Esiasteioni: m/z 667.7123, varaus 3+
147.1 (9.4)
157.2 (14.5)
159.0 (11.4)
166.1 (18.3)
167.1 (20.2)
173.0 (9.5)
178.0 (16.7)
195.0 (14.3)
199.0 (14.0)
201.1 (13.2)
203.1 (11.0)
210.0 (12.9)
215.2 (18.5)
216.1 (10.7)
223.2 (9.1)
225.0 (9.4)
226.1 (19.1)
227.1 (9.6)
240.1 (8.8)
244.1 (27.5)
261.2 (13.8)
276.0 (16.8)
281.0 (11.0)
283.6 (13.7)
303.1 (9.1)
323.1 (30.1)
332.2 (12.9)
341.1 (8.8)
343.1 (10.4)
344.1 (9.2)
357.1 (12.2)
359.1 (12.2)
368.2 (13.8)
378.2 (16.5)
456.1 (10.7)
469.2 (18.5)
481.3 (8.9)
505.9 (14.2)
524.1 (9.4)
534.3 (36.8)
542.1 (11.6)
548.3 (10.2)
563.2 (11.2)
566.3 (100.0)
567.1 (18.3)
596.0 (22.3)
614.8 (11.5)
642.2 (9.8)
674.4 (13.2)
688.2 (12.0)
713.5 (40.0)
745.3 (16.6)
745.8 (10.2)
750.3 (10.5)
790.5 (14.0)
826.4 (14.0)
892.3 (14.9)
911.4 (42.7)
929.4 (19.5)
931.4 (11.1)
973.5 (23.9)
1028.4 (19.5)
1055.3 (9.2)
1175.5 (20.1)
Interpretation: PPPELPGGPSVFIFPPKPK
Assignment confidence: 0.99
Mods: none; Calculated monoisotopic mass: 2000.1135 Da; Mass error: +0.8 ppm; Cleavages seen: 11 of 18; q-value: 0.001; Precursor neutral mass: 2000.115 Da; Order not fixed by the main ion series: P3-L5, P6-G8, P9-S10, P16-K17
Ions assigned:
147.1 y1
244.1 y2
469.2 y4
566.3 y5
283.6 y5++
713.5 y6
826.4 y7
973.5 y8
195.0 b2
534.3 b5
745.3 b8
929.4 b10
1028.4 b11
1175.5 b12
548.3 y5-H2O
911.4 b10-H2O
505.9 b11-H2O++
167.1 a2

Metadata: Proteolytic enzyme: trypsin. Which fragmentation method? HCD. The fragment scans are low resolution (about ±0.5 m/z).